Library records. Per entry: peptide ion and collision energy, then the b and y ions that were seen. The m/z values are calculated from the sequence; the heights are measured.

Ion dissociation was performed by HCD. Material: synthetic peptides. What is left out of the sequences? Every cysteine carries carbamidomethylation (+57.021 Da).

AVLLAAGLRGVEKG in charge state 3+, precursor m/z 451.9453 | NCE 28
171.113 48 b2
204.134 11 y2
284.197 17 b3
323.188 1 y6++
333.177 3 y3
379.730 1 y7++
397.281 2 b4
408.240 5 y8++
443.759 17 y9++
468.318 1 b5
479.277 81 y10++
489.267 1 y5
535.819 71 y11++
539.355 1 b6
592.362 100 y12++
641.896 2 y13++
645.368 1 y6
758.452 1 y7
815.473 5 y8
886.510 7 y9
957.548 13 y10
1070.632 1 y11

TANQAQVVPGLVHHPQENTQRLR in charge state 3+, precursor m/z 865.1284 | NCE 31
173.092 7 b2
175.119 5 y1
287.135 6 b3
288.203 1 y2
415.194 7 b4
486.231 6 b5
571.307 7 y9++
614.289 2 b6
639.837 4 y10++
708.366 6 y11++
713.358 3 b7
757.900 3 y12++
787.453 2 y6
812.426 1 b8
814.442 2 y13++
842.953 5 y14++
891.480 100 y15++
941.014 42 y16++
990.548 37 y17++
1054.577 32 y18++
1090.096 36 y19++
1141.607 6 y9
1154.125 4 y20++
1211.146 3 y21++
1278.666 2 y10

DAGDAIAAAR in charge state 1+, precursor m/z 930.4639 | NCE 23
175.119 16 y1
246.156 1 y2
317.193 2 y3
359.120 1 b4
388.230 3 y4
430.157 6 b5
501.314 2 y5
543.241 5 b6
572.352 100 y6
614.278 6 b7
685.315 6 b8
687.378 2 y7
744.400 2 y8
756.352 4 b9
815.437 77 y9

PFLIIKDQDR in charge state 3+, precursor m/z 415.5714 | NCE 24
175.119 9 y1
245.128 28 b2
267.119 2 y4++
290.146 2 y2
331.167 13 y5++
358.213 23 b3
387.709 21 y6++
414.255 4 b7++
418.204 16 y3
444.251 34 y7++
471.297 19 b4
500.793 100 y8++
533.231 48 y4
535.798 2 b9++
574.327 96 y9++
584.381 4 b5
661.326 37 y5
774.410 31 y6
887.495 11 y7

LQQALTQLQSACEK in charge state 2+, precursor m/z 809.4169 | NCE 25
147.113 6 y1
242.150 74 b2
276.155 6 y2
370.208 41 b3
436.186 24 y3
441.246 46 b4
482.232 1 y8++
507.223 15 y4
532.756 3 y9++
554.330 32 b5
589.298 2 y10++
594.255 47 y5
624.816 1 y11++
655.377 13 b6
688.846 36 y12++
722.314 40 y6
752.875 10 y13++
783.436 10 b7
835.398 45 y7
896.520 12 b8
963.456 37 y8
1024.579 7 b9
1064.504 100 y9
1111.611 2 b10
1177.588 48 y10
1182.648 2 b11
1248.625 45 y11
1342.678 1 b12
1376.684 48 y12
1471.721 1 b13